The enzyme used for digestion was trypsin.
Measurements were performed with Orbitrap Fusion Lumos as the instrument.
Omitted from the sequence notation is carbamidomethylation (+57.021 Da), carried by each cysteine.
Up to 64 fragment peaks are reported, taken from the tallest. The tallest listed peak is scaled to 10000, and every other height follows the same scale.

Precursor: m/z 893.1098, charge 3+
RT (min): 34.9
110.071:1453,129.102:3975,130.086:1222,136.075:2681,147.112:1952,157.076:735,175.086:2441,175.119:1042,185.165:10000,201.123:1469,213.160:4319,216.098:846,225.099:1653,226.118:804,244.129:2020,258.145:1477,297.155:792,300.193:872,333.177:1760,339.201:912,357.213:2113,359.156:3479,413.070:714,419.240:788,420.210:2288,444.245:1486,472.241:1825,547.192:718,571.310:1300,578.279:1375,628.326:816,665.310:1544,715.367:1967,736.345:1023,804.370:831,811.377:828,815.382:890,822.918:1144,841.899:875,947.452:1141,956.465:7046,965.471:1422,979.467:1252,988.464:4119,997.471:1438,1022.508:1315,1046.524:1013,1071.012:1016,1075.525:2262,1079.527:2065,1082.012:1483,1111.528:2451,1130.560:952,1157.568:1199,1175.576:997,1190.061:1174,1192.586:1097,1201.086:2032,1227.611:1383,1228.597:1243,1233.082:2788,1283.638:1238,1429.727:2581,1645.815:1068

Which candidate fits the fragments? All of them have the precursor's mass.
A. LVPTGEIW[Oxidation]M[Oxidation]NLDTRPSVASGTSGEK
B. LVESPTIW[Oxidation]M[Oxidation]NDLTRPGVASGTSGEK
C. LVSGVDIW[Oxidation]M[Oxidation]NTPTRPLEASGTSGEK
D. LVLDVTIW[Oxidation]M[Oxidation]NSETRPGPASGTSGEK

Answer: C
Matched b and y fragment ions: 8 for A, 8 for B, 17 for C and 8 for D.

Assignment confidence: 0.90
Fragment matches: y1-H2O+ (129.102) | y1-NH3+ (130.086) | y1+ (147.112) | a2+ (185.165) | b2+ (213.160) | int(NT) (216.098) | int(VSG-H2O) (226.118) | int(VSG) (244.129) | y2-H2O+ (258.145) | b3+ (300.193) | y3+ (333.177) | b4-H2O+ (339.201) | b4+ (357.213) | int(SGVD) (359.156) | y4+ (420.210) | b6+ (571.310) | y6+ (578.279) | y7+ (665.310) | y14++ (715.367) | y8+ (736.345) | y16++ (822.918) | y18-CH4SO++ (965.471) | y18-H2O++ (988.464) | y18++ (997.471) | y11+ (1075.525) | y20-CH4SO++ (1079.527) | y20++ (1111.528) | b23-H2O++ (1192.586) | y23-CH4SO++ (1201.086) | y23++ (1233.082) | y14+ (1429.727)